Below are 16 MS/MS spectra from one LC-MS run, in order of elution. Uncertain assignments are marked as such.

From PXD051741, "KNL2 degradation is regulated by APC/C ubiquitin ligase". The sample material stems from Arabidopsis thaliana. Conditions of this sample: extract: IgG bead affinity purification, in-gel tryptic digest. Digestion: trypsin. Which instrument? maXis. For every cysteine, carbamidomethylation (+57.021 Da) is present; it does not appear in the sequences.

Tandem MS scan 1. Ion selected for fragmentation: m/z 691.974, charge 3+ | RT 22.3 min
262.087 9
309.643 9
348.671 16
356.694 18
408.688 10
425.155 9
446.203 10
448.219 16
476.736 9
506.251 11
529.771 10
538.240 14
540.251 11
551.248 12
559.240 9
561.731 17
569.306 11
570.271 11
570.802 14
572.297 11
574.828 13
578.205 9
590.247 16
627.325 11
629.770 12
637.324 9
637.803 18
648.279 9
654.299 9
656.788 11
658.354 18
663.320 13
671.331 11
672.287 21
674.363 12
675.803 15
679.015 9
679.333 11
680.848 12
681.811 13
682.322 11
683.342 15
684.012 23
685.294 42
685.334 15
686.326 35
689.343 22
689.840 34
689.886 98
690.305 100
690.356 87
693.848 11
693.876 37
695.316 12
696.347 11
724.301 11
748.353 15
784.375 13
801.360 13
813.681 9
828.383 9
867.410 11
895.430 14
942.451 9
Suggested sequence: GFHAHSSPEDGGPIYNTCK - 60%
Observed mass: 2072.900 Da
Annotation:
| m/z | ion |
|---|---|
| 685.294 | y5 |
| 895.430 | y7 |
| 448.219 | y7 2+ |
| 476.736 | y8 2+ |
| 675.803 | y12 2+ |
| 561.731 | b11 2+ |
| 590.247 | b12 2+ |
| 695.316 | b14 2+ |
| 629.770 | b13-H2O 2+ |

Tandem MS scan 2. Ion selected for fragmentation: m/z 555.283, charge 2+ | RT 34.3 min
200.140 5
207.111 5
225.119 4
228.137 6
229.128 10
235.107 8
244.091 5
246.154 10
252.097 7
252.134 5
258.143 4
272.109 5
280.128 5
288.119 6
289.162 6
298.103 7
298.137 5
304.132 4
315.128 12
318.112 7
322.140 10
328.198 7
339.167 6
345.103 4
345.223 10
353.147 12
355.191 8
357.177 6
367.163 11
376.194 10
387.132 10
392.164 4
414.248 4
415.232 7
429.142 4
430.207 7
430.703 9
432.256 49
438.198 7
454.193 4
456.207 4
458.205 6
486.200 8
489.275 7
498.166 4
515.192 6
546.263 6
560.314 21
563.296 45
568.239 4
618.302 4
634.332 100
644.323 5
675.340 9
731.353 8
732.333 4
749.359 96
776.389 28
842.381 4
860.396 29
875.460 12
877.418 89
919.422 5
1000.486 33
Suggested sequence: AYVTDALSGGR - 90%
Intensity explained: 12%
Cleavages seen: 7 of 10
Observed mass: 1108.551 Da
Annotation:
| m/z | ion |
|---|---|
| 289.162 | y3 |
| 376.194 | y4 |
| 489.275 | y5 |
| 560.314 | y6 |
| 675.340 | y7 |
| 776.389 | y8 |
| 875.460 | y9 |
| 235.107 | b2 |
| 207.111 | a2 |

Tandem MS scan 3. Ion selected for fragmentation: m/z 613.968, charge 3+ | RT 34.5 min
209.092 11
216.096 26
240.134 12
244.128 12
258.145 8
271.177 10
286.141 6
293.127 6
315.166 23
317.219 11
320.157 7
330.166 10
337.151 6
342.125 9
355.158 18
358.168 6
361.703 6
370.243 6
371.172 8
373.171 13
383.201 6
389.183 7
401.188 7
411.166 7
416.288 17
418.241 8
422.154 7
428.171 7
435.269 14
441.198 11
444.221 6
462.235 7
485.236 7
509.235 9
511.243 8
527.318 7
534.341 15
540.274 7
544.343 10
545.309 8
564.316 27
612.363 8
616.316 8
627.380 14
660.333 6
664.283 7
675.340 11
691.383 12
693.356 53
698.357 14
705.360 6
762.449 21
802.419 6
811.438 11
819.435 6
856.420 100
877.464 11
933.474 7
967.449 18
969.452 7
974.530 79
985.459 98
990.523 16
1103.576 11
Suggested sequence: SQVFSTAADNQM[Oxidation]QVGIK - 90%
Intensity explained: 16%
Cleavages seen: 9 of 16
Observed mass: 1838.882 Da
Annotation:
| m/z | ion |
|---|---|
| 317.219 | y3 |
| 416.288 | y4 |
| 544.343 | y5 |
| 691.383 | y6 |
| 819.435 | y7 |
| 933.474 | y8 |
| 216.096 | b2 |
| 315.166 | b3 |
| 462.235 | b4 |
| 527.318 | y5-NH3 |
| 627.380 | y6-CH4SO |
| 802.419 | y7-NH3 |
| 444.221 | b4-H2O |

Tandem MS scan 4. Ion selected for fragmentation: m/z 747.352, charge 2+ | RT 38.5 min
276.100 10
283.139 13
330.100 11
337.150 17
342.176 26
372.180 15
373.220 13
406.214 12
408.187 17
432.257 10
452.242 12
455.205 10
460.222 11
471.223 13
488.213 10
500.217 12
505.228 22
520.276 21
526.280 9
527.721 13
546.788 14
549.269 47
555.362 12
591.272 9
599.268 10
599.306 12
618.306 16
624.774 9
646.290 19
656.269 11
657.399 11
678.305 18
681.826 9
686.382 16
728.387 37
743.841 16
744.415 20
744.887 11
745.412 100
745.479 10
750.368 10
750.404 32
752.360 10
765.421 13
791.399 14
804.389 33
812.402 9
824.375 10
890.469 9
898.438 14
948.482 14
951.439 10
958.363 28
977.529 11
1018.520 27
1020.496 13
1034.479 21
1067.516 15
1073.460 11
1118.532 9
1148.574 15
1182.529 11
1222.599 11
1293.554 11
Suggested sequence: ALQM[Oxidation]TEWLDENK - 90%
Intensity explained: 13%
Cleavages seen: 5 of 11
Observed mass: 1492.689 Da
Annotation:
| m/z | ion |
|---|---|
| 505.228 | y4 |
| 618.306 | y5 |
| 804.389 | y6 |
| 1034.479 | y8 |
| 591.272 | y9 2+ |
| 460.222 | b4 |
| 646.290 | y10-H2O 2+ |

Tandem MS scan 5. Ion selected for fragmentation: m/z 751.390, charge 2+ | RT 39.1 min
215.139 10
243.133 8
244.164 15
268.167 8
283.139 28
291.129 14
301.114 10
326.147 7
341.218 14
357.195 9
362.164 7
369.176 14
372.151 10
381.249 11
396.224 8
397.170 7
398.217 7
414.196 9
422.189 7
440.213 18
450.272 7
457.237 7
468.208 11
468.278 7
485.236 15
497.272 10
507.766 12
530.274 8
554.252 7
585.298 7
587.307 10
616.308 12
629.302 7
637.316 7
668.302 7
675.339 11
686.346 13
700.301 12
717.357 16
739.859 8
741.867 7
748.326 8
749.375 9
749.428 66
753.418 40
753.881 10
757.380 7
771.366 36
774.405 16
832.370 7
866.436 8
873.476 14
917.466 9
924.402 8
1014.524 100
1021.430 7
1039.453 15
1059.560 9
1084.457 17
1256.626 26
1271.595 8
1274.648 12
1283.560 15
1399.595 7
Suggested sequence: VQSQWVVSDGQLR - 90%
Intensity explained: 13%
Cleavages seen: 5 of 12
Observed mass: 1500.765 Da
Annotation:
| m/z | ion |
|---|---|
| 675.339 | y6 |
| 774.405 | y7 |
| 873.476 | y8 |
| 1059.560 | y9 |
| 530.274 | y9 2+ |
| 1274.648 | y11 |
| 629.302 | b5 |
| 757.380 | y7-NH3 |
| 585.298 | y10-H2O 2+ |
| 1256.626 | y11-H2O |

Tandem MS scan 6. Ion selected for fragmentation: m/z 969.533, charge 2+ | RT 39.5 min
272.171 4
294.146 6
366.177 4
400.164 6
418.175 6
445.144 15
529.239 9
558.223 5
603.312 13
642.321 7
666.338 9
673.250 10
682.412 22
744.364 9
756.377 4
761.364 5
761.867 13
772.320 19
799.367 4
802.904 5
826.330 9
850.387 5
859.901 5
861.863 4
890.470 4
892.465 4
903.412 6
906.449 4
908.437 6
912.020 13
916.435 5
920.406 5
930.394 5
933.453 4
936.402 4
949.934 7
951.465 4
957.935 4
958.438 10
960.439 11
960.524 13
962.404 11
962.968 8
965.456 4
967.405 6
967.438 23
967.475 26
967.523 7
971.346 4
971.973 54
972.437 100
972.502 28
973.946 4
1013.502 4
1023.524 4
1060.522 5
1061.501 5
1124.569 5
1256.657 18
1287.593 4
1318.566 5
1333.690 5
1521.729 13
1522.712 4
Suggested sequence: DHIYLHLNHLPPEVLK - 90%
Intensity explained: 15%
Cleavages seen: 6 of 15
Observed mass: 1937.051 Da
Annotation:
| m/z | ion |
|---|---|
| 682.412 | y6 |
| 912.020 | y15 2+ |
| 366.177 | b3 |
| 529.239 | b4 |
| 642.321 | b5 |
| 892.465 | b7 |
| 1256.657 | b10 |
| 761.364 | b6-H2O |
| 960.524 | precursor-H2O 2+ |

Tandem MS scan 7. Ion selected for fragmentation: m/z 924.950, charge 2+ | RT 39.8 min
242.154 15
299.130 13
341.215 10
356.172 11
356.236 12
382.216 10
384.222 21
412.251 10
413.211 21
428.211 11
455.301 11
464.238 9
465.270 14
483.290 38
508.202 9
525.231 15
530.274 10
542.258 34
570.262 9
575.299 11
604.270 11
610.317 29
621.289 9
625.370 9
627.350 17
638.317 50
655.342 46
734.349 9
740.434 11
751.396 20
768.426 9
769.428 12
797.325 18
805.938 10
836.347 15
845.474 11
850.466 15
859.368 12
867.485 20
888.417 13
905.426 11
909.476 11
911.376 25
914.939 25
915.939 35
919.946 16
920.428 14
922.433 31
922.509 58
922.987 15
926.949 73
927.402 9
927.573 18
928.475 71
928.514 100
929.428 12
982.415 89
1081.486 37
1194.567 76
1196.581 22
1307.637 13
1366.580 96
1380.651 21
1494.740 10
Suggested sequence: IENANILVANTAM[Oxidation]DTDK - 90%
Intensity explained: 35%
Cleavages seen: 6 of 16
Observed mass: 1847.885 Da
Annotation:
| m/z | ion |
|---|---|
| 911.376 | y8 |
| 982.415 | y9 |
| 1081.486 | y10 |
| 1194.567 | y11 |
| 428.211 | b4 |
| 542.258 | b5 |
| 655.342 | b6 |
| 768.426 | b7 |
| 867.485 | b8 |
| 525.231 | b5-NH3 |
| 638.317 | b6-NH3 |
| 751.396 | b7-NH3 |
| 850.466 | b8-NH3 |
| 627.350 | a6 |
| 740.434 | a7 |
| 915.939 | precursor-H2O 2+ |
| 341.215 | int NIL |
| 413.211 | int NANI |

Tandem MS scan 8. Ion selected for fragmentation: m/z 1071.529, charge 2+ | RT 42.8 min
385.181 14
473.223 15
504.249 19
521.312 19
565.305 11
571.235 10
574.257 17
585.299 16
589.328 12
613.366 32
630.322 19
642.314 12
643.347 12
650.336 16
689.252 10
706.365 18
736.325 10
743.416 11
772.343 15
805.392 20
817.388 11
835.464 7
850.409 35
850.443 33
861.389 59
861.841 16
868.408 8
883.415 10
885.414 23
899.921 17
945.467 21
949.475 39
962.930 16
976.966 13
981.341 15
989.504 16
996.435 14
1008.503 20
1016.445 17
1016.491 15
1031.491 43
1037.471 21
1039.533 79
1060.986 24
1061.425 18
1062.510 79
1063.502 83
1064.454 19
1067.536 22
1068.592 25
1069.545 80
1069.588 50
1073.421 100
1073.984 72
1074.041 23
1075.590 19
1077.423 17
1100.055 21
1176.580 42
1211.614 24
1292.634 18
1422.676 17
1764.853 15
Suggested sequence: AVEGHDQLVEVDLSTNM[Oxidation]IR - 60%
Observed mass: 2141.043 Da
Annotation:
| m/z | ion |
|---|---|
| 650.336 | y5 |
| 850.443 | y7 |
| 850.409 | b8 |
| 949.475 | b9 |
| 1292.634 | b12 |
| 1039.533 | precursor-CH4SO 2+ |
| 1062.510 | precursor-H2O 2+ |

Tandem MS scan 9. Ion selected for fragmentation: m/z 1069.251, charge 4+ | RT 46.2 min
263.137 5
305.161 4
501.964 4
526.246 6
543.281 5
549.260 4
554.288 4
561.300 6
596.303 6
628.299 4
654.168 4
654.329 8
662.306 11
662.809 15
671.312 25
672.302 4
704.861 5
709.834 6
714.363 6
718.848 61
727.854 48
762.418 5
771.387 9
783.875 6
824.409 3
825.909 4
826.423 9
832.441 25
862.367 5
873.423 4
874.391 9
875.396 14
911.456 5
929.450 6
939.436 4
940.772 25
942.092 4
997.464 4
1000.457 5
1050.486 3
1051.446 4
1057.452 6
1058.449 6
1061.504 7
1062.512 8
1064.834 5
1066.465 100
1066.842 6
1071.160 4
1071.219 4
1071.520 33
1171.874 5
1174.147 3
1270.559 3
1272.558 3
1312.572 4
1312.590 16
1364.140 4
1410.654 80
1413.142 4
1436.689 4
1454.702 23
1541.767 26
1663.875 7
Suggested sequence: APEDLKDEVQESIPVPDEQEASEDHDEVMLHPVHNPAK - 60%
Observed mass: 4272.975 Da
Annotation:
| m/z | ion |
|---|---|
| 762.418 | y7 |
| 1312.590 | y23 2+ |
| 875.396 | y23 3+ |
| 1410.654 | y25 2+ |
| 940.772 | y25 3+ |
| 1050.486 | y28 3+ |
| 526.246 | b5 |
| 997.464 | b9 |
| 671.312 | b12 2+ |
| 1454.702 | b13 |
| 727.854 | b13 2+ |
| 825.909 | b15 2+ |
| 662.306 | b12-H2O 2+ |
| 662.809 | b12-NH3 2+ |
| 1436.689 | b13-H2O |
| 718.848 | b13-H2O 2+ |

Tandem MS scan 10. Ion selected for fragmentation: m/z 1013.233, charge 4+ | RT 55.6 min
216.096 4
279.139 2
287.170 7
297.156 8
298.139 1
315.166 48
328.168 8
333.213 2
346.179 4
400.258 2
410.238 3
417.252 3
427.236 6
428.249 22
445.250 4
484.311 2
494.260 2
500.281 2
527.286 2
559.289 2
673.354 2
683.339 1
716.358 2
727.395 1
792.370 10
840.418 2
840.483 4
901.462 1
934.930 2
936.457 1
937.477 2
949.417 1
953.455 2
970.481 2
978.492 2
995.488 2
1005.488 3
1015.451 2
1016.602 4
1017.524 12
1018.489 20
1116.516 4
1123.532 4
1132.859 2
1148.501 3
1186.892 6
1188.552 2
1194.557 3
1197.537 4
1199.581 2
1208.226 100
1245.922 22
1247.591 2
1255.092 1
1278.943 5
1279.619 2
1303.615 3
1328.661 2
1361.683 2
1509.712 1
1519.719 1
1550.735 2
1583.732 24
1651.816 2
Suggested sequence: NTVIPEEPM[Oxidation]FRPEFPSQEPEHDVVIVGEDESPIDR - 90%
Intensity explained: 59%
Cleavages seen: 11 of 34
Observed mass: 4048.903 Da
Annotation:
| m/z | ion |
|---|---|
| 500.281 | y4 |
| 716.358 | y6 |
| 1116.516 | y10 |
| 1328.661 | y12 |
| 840.418 | y15 2+ |
| 953.455 | y17 2+ |
| 1247.591 | y22 2+ |
| 1132.859 | y29 3+ |
| 1208.226 | y31 3+ |
| 1245.922 | y32 3+ |
| 1278.943 | y33 3+ |
| 216.096 | b2 |
| 315.166 | b3 |
| 428.249 | b4 |
| 297.156 | b3-H2O |
| 298.139 | b3-NH3 |
| 410.238 | b4-H2O |
| 287.170 | a3 |
| 400.258 | a4 |

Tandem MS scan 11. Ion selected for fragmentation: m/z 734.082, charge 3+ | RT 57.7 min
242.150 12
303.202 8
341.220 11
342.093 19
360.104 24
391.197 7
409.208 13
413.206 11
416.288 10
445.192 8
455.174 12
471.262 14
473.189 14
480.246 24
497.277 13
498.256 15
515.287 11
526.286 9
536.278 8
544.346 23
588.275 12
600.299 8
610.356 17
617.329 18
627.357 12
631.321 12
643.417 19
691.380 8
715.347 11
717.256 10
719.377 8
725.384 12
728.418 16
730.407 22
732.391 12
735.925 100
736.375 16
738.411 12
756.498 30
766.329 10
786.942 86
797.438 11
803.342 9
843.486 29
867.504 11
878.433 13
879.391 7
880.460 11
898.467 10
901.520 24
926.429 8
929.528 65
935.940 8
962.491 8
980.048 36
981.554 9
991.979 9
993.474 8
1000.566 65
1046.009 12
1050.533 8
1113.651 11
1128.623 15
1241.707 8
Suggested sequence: QITTALPPHLADVLIINDAGK - 50% / QITTALPPHLADVLILNDAGK - 50%
Observed mass: 2199.224 Da
Annotation (best match):
| m/z | ion |
|---|---|
| 617.329 | y6 |
| 730.407 | y7 |
| 843.486 | y8 |
| 1128.623 | y11 |
| 1241.707 | y12 |
| 738.411 | y14 2+ |
| 786.942 | y15 2+ |
| 929.528 | y18 2+ |
| 980.048 | y19 2+ |
| 242.150 | b2 |
| 515.287 | b5 |
| 735.925 | b14 2+ |
| 600.299 | y6-NH3 |
| 497.277 | b5-H2O |
| 498.256 | b5-NH3 |
| 610.356 | b6-H2O |
| 471.262 | b9-H2O 2+ |
| 728.418 | precursor-NH3 3+ |
| 341.220 | int IIN |
| 631.321 | int PPHLAD |

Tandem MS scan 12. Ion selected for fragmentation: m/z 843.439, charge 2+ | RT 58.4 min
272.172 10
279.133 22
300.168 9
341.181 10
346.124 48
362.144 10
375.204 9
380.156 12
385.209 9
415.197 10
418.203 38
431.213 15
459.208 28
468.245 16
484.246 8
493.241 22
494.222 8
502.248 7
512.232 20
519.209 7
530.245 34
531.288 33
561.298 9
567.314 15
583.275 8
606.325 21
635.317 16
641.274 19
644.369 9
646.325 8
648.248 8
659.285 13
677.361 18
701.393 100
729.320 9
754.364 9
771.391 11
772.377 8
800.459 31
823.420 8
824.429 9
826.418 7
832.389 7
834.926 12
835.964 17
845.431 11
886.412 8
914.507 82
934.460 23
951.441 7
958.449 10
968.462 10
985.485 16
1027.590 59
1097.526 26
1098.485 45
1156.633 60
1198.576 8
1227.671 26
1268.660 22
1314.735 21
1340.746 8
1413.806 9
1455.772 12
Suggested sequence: TEDLAELNVGLLGGER - 99%
Intensity explained: 60%
Cleavages seen: 11 of 15
Observed mass: 1684.863 Da
Annotation:
| m/z | ion |
|---|---|
| 418.203 | y4 |
| 531.288 | y5 |
| 644.369 | y6 |
| 701.393 | y7 |
| 800.459 | y8 |
| 914.507 | y9 |
| 1027.590 | y10 |
| 1156.633 | y11 |
| 1227.671 | y12 |
| 1340.746 | y13 |
| 1455.772 | y14 |
| 346.124 | b3 |
| 459.208 | b4 |
| 530.245 | b5 |
| 659.285 | b6 |
| 772.377 | b7 |
| 886.412 | b8 |
| 985.485 | b9 |
| 1268.660 | b12 |
| 512.232 | b5-H2O |
| 641.274 | b6-H2O |
| 754.364 | b7-H2O |
| 968.462 | b9-NH3 |
| 431.213 | a4 |
| 502.248 | a5 |
| 834.926 | precursor-NH3 2+ |

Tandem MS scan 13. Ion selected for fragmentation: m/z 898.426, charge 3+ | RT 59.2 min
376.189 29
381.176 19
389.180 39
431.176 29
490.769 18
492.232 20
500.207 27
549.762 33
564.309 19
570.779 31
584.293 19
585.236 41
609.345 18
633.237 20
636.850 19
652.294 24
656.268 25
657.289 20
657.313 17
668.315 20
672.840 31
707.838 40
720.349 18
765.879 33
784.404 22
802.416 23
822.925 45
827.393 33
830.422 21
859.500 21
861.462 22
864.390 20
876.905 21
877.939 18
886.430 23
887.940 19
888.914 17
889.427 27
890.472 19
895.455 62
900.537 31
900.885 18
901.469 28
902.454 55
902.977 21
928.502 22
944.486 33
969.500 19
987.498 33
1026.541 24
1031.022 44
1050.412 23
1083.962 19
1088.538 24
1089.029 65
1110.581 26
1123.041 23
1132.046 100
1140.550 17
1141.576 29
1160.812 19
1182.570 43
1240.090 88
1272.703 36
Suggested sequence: DVDTSDSSSGVIWRPNFEEFIHR - 90%
Intensity explained: 29%
Cleavages seen: 10 of 22
Observed mass: 2692.256 Da
Annotation:
| m/z | ion |
|---|---|
| 830.422 | y6 |
| 672.840 | y10 2+ |
| 765.879 | y11 2+ |
| 987.498 | y16 2+ |
| 1031.022 | y17 2+ |
| 1088.538 | y18 2+ |
| 1132.046 | y19 2+ |
| 1182.570 | y20 2+ |
| 1240.090 | y21 2+ |
| 431.176 | b4 |
| 633.237 | b6 |
| 1050.412 | b11 |
| 1123.041 | y19-H2O 2+ |
| 500.207 | b5-H2O |

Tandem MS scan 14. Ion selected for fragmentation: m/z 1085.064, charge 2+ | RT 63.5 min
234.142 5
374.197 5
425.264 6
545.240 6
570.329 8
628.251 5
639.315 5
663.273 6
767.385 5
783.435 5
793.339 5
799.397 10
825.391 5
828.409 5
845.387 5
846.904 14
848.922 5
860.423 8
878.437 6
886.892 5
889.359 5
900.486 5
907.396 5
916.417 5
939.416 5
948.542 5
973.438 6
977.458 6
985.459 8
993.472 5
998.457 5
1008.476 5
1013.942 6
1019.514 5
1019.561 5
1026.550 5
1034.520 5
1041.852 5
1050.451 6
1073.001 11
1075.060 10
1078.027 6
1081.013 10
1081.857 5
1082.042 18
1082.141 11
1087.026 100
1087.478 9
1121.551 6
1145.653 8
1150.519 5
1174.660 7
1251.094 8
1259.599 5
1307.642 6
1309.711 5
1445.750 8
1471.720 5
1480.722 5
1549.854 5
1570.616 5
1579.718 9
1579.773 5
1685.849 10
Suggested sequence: EAAVISMGTEVSDLDLLHIR - 60%
Observed mass: 2168.113 Da
Annotation:
| m/z | ion |
|---|---|
| 425.264 | y3 |
| 1309.711 | y11 |
| 1685.849 | y15 |
| 860.423 | b9 |

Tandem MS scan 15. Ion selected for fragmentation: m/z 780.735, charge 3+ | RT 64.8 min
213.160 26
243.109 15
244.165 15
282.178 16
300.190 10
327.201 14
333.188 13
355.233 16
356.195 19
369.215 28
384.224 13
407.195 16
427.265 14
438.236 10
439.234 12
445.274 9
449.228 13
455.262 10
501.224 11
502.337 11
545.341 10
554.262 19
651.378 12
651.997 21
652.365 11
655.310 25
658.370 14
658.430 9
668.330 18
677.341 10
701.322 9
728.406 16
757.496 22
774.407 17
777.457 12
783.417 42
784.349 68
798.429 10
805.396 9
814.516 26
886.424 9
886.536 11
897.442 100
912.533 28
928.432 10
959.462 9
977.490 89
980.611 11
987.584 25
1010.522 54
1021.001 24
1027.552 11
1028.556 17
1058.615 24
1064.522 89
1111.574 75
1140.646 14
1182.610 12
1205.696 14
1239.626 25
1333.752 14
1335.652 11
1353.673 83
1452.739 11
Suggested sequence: VLSSPQMDQDVIDALSFHLPK - 90%
Intensity explained: 30%
Cleavages seen: 8 of 20
Observed mass: 2339.183 Da
Annotation:
| m/z | ion |
|---|---|
| 244.165 | y2 |
| 728.406 | y6 |
| 912.533 | y8 |
| 1027.552 | y9 |
| 1140.646 | y10 |
| 977.490 | y17 2+ |
| 1021.001 | y18 2+ |
| 1064.522 | y19 2+ |
| 213.160 | b2 |
| 300.190 | b3 |
| 356.195 | y6-NH3 2+ |
| 1010.522 | y9-NH3 |
| 282.178 | b3-H2O |
| 369.215 | b4-H2O |
Looks chimeric with: IIQFATEAAITILR (2+), giving b3 355.233, y4 502.337, y7 757.496, y8 886.536, y9 987.584, y10 1058.615, y12 1333.752

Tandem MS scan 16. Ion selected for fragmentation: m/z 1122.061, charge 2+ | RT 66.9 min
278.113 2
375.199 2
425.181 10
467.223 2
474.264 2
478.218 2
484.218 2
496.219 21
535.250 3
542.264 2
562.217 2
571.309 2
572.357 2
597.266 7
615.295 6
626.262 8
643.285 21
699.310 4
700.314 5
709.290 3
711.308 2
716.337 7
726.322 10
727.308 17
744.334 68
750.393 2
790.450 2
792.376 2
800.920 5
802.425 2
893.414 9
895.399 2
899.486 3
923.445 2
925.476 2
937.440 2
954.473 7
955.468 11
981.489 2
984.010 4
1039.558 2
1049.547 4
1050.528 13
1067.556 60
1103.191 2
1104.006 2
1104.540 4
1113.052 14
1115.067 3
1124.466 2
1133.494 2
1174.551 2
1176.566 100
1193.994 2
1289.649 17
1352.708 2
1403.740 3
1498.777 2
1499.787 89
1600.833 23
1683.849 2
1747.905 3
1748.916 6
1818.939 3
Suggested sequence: NYFAFTPLLPSVTCGTVEAR - 99%
Intensity explained: 85%
Cleavages seen: 10 of 19
Observed mass: 2242.107 Da
Annotation:
| m/z | ion |
|---|---|
| 375.199 | y3 |
| 474.264 | y4 |
| 893.414 | y8 |
| 1176.566 | y11 |
| 1289.649 | y12 |
| 1499.787 | y14 |
| 750.393 | y14 2+ |
| 1600.833 | y15 |
| 800.920 | y15 2+ |
| 1747.905 | y16 |
| 1818.939 | y17 |
| 278.113 | b2 |
| 425.181 | b3 |
| 496.219 | b4 |
| 643.285 | b5 |
| 744.334 | b6 |
| 954.473 | b8 |
| 1067.556 | b9 |
| 626.262 | b5-NH3 |
| 726.322 | b6-H2O |
| 727.308 | b6-NH3 |
| 937.440 | b8-NH3 |
| 1049.547 | b9-H2O |
| 1050.528 | b9-NH3 |
| 615.295 | a5 |
| 716.337 | a6 |
| 1039.558 | a9 |
| 1113.052 | precursor-H2O 2+ |
| 1748.916 | y16 isotope |